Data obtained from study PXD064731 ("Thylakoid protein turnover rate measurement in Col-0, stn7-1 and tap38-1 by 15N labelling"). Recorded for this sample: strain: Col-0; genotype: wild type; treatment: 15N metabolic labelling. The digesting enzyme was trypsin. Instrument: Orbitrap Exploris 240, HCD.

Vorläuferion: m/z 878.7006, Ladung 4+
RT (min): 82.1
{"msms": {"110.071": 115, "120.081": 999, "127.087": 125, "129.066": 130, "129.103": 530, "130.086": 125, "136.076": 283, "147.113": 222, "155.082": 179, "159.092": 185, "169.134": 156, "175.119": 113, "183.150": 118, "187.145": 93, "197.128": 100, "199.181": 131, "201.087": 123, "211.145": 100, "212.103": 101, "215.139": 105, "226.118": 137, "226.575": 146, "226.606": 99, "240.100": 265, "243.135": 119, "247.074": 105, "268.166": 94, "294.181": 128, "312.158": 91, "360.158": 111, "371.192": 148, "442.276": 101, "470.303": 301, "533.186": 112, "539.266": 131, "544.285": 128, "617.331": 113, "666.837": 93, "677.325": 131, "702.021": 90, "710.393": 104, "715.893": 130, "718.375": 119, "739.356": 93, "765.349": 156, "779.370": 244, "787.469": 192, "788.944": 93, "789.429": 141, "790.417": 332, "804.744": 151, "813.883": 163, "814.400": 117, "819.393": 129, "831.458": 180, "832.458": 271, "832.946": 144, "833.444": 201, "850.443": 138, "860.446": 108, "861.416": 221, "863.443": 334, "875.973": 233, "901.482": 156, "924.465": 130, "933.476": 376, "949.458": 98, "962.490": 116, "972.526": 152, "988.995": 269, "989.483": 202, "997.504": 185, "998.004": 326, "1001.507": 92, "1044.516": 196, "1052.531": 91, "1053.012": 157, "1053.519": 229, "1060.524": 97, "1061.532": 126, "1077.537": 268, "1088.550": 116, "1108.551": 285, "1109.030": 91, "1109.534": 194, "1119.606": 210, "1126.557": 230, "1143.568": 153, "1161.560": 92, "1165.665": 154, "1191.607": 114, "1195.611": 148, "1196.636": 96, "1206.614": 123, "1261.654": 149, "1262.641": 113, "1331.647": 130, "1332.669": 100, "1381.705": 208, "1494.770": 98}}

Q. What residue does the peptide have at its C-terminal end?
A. K, that is, lysine.

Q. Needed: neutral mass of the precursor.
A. Result 3510.773 Da; calc: (m/z − 1.00728) × 4.

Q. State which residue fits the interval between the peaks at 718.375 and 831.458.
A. The residue matching the gap of 113.083 is leucine or isoleucine (L/I), residue mass 113.084.

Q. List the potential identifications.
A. LKFEAELMDLAEQQDSSFTYSIVRPTAFFK
Posterior probability: 0.99
Competing matches: n/a

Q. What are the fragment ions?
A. 120.081 [imm(F)], 129.103 [y1-H2O], 933.476 [y16^2+], 998.004 [y17^2+ 13C], 136.076 [imm(Y)], 832.458 [y14^2+], 988.995 [y17-NH3^2+], 1077.537 [b9], 875.973 [y15^2+], 1053.519 [y18-NH3^2+ 13C], 147.113 [y1], 997.504 [y17^2+], 831.458 [b7], 1053.012 [y18-NH3^2+], 1165.665 [y10], 1261.654 [b11], 539.266 [b9^2+], 924.465 [y16-H2O^2+], 294.181 [y2], 1061.532 [y18^2+], 130.086 [y1-NH3], 718.375 [b6], 962.490 [b8], 360.158 [int. LMD], 710.393 [y6], 788.944 [y13^2+], 1161.560 [y20^2+], 1052.531 [y18-H2O^2+]